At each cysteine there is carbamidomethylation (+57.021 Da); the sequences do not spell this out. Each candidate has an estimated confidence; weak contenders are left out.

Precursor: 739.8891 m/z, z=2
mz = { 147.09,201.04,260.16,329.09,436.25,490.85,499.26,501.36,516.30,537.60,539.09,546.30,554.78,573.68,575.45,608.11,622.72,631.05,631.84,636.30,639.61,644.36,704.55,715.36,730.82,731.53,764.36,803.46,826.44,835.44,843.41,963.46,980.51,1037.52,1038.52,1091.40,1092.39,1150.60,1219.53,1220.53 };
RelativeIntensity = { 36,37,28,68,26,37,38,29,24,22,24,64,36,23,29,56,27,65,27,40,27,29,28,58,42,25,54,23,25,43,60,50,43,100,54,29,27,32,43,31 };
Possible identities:
1. AEQLGHQAQQQIK - secure, 99%
Precursor mass error: -0.1 ppm
Backbone bonds with an ion: 12 of 12
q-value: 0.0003
Explained peaks: 147.09 y1 | 260.16 y2 | 516.30 y4 | 644.36 y5 | 715.36 y6 | 843.41 y7 | 980.51 y8 | 490.85 y8^2 | 1037.52 y9 | 1150.60 y10 | 704.55 y12^2 | 201.04 b2 | 329.09 b3 | 499.26 b5 | 636.30 b6 | 764.36 b7 | 835.44 b8 | 963.46 b9 | 1091.40 b10 | 546.30 b10^2 | 1219.53 b11 | 826.44 y7-NH3 | 730.82 prec-H2O^2 | 1038.52 y9 isotope | 1220.53 b11 isotope

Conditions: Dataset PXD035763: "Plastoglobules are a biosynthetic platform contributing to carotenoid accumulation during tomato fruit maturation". The sample originates from Solanum lycopersicum. Recorded for this sample: strain: Micro-Tom; material: fruit plastoglobules. The sample was digested using trypsin. The peptides were measured on Orbitrap Exploris 480. Fragment tolerance: 0.5 m/z.